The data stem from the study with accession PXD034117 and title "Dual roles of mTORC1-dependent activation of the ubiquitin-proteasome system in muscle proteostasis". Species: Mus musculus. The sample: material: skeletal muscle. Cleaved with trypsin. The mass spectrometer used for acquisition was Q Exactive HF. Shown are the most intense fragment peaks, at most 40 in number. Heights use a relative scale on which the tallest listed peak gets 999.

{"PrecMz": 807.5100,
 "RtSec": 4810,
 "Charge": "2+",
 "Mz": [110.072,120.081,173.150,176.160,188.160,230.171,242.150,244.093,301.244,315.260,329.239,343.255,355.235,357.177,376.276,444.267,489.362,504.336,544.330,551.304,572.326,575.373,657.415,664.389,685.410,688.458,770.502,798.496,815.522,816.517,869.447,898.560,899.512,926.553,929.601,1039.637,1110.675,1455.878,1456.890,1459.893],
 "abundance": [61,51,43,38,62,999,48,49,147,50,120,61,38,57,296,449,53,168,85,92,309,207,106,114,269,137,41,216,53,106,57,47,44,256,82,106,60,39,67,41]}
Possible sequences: {"[+229.1629]-VDQLLQLAQK[+229.1629]": 0.99}
PTMs: a TMT 6/10/11-plex tag on the N-terminus and a TMT 6/10/11-plex tag on K10 | Chemical formula: C67[13C]8H130N16[15N]2O20 | Bond coverage: 9 of 9 | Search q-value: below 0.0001 | Taxon: Mus musculus | Precursor neutral mass: 1613.005 Da | Order not fixed by the main ion series: none
Peak assignments: 230.171: cleaved tag | 242.150: int QL | 244.093: int DQ | 301.244: a1 | 329.239: b1 | 355.235: int QLL | 357.177: int DQL | 376.276: y1 | 444.267: b2 | 504.336: y2 | 544.330: a3 | 572.326: b3 | 575.373: y3 | 657.415: a4 | 685.410: b4 | 688.458: y4 | 770.502: a5 | 798.496: b5 | 816.517: y5 | 898.560: a6 | 926.553: b6 | 929.601: y6 | 1039.637: b7 | 1110.675: b8